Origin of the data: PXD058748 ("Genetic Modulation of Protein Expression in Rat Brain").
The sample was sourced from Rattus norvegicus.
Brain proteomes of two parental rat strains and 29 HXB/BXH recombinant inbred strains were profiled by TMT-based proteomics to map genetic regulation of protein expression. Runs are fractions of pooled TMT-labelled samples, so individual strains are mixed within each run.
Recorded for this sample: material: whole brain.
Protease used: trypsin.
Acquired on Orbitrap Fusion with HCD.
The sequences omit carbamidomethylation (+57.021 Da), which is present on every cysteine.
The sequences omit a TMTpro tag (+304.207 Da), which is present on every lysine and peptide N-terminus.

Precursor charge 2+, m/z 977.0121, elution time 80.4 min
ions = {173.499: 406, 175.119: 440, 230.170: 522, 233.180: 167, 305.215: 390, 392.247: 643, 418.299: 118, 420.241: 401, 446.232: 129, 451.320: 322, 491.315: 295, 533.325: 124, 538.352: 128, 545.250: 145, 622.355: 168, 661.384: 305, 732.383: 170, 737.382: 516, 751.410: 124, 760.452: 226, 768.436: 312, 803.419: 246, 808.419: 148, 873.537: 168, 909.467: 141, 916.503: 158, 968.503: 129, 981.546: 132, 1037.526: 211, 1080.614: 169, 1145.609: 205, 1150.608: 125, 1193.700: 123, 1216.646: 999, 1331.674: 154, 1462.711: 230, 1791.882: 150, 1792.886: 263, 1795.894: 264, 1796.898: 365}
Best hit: SVMDATQIAGLNCLR
ID confidence: 99%
Competing matches: none found
Mods: only the fixed ones; Theoretical neutral mass: 1952.0144 Da; Mass error: -2.4 ppm; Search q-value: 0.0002; Source protein: Heat shock 70 kDa protein 4 (Hspa4, O88600); Protein positions: 155-169; Order taken from the database: G10-L14
Identified fragments: [(175.119, "y(1)"), (732.383, "y(6)"), (803.419, "y(7)"), (916.503, "y(8)"), (1145.609, "y(10)"), (1216.646, "y(11)"), (1331.674, "y(12)"), (1462.711, "y(13)"), (392.247, "b(1)"), (491.315, "b(2)"), (622.355, "b(3)"), (737.382, "b(4)"), (808.419, "b(5)"), (909.467, "b(6)"), (1037.526, "b(7)"), (1150.608, "b(8)"), (545.250, "y(4)-NH3"), (968.503, "prec-NH3 2+"), (305.215, "cleaved tag")]